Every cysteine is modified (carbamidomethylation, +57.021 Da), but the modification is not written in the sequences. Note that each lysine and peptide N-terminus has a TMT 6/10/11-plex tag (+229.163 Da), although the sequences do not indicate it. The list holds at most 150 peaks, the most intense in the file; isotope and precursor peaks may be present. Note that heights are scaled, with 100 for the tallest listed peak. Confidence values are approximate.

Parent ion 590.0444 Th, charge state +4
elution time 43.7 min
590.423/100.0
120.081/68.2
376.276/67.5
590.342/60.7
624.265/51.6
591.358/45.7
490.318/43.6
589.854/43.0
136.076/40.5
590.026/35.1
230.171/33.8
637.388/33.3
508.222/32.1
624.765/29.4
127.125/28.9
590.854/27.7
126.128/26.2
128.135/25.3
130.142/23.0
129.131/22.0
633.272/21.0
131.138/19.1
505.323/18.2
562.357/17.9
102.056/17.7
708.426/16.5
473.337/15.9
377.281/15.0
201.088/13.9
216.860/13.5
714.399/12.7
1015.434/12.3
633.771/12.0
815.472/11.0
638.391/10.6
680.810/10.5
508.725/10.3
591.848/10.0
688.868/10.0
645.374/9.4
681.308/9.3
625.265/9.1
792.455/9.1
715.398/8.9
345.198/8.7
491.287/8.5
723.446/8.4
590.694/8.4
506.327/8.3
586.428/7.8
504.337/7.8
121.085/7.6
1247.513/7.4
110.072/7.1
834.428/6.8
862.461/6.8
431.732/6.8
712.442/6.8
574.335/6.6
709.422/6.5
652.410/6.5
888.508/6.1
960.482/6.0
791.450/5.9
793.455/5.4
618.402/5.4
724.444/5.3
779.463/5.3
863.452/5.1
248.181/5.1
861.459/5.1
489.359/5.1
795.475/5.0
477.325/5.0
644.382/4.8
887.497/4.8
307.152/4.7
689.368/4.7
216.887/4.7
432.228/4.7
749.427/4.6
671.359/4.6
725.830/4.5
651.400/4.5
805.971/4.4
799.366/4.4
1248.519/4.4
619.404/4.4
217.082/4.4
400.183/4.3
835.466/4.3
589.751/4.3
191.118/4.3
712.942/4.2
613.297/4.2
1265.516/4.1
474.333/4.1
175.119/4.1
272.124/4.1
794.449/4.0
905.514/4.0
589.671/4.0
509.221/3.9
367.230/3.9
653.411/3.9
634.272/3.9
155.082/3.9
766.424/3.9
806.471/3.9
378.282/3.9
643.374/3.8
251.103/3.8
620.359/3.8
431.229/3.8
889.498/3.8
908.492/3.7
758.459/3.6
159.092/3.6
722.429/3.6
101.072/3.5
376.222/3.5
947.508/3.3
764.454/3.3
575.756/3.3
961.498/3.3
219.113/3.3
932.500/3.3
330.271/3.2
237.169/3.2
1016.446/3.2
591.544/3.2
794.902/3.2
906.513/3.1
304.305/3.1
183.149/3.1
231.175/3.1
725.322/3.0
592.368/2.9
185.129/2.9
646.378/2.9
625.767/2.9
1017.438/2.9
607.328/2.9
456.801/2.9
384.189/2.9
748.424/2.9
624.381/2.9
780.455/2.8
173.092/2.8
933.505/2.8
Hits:
  HMN[Deamidated]ADTDYSIAEAAFNK, 98%
Chemical formula: C97[13C]8H159N23[15N]2O34S | Precursor mass error: +3.1 ppm | Bond coverage: 11 of 16 | Neutral mass: 2356.148 Da | Residues whose order the peaks leave open: M2-N3, A4-D5, T6-D7, Y8-S9, I10-A11
What each peak is:
Imm-E: 102.06
Imm-H: 110.07
Imm-F: 120.08
Imm-F isotope: 121.09
reporter: 126.13
reporter: 127.13
reporter: 128.14
reporter: 129.13
reporter: 130.14
reporter: 131.14
Imm-Y: 136.08
int AE-CO: 173.09
int IA: 185.13
int AF-CO: 191.12
int AE: 201.09
int DT: 217.08
int AF: 219.11
intact tag: 230.17
intact tag isotope: 231.18
int YS: 251.10
int AEA: 272.12
b3++: 307.15
b1: 367.23
y1: 376.28
y1 isotope: 377.28
y1 2nd isotope: 378.28
b5++: 400.18
y2: 490.32
b7++: 508.22
b7++ isotope: 508.73
b3: 613.30
y3-NH3: 620.36
b9-H2O++: 624.27
b9-H2O++ isotope: 624.77
b9-H2O++ 2nd isotope: 625.27
b9-H2O++ 3rd isotope: 625.77
b9++: 633.27
b9++ isotope: 633.77
b9++ 2nd isotope: 634.27
y3: 637.39
y3 isotope: 638.39
b10-H2O++: 680.81
b10-H2O++ isotope: 681.31
y4: 708.43
b11++: 725.32
b11++ isotope: 725.83
y5: 779.46
b5: 799.37
b7: 1015.43
b9-H2O: 1247.51
b9-H2O isotope: 1248.52
b9: 1265.52

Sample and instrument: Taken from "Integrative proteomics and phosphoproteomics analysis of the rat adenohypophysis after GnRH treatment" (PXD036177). Sample origin: Rattus norvegicus. Experimental condition: material: adenohypophysis; multiplexed conditions: negative control and GnRH (gonadorelin) treated. Digest: trypsin. Data were collected with HCD fragmentation on Q Exactive HF.